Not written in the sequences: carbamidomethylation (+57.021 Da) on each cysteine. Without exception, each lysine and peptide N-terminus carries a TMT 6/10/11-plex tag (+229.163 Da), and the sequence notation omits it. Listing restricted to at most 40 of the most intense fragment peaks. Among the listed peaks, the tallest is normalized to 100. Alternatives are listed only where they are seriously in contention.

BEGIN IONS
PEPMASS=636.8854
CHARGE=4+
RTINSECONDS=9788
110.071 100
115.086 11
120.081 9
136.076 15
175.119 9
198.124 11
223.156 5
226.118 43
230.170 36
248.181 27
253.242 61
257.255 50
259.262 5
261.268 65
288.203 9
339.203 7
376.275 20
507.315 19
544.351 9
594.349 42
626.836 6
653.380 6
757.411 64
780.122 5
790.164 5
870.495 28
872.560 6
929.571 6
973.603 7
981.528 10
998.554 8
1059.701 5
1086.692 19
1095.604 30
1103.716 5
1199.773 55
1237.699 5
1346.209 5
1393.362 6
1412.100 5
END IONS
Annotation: y1+ (376.275), y2+ (507.315), y3+ (594.349), y4+ (757.411), y5+ (870.495), y6+ (998.554), y7+ (1095.604), b4+ (872.560), b5+ (973.603), b6+ (1086.692), b7+ (1199.773), y6-NH3+ (981.528), internal PQ-CO (198.124), internal PQ (226.118), internal IPQ (339.203), imm. H (110.071), imm. Y (136.076), cleaved tag (230.170)
Proposed peptide: GDKLTLLHIPQLYSMK 99%
Mods: only the fixed ones
Molecular formula: C109[13C]12H201N24[15N]3O29S
Calculated mass: 2543.5118 Da
Precursor error: +0.3 ppm
Share of listed intensity explained: 62%
Bond coverage: 11 of 15
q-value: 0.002
Species: Mytilus galloprovincialis
Measured neutral mass: 2543.512 Da
Order not fixed by the main ion series: G1-L4, H8-I9

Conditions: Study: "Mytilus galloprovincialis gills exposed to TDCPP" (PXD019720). Taxonomy: Mytilus galloprovincialis. Conditions of this sample: run type: fraction series; material: gills; mixed conditions: control, solvent control (acetone) and TDCPP 10 µg/L at 7 and 28 days; extract: high pH reversed-phase peptide fraction; fraction: fraction 8. Digestion: trypsin. Instrument: LTQ Orbitrap Elite.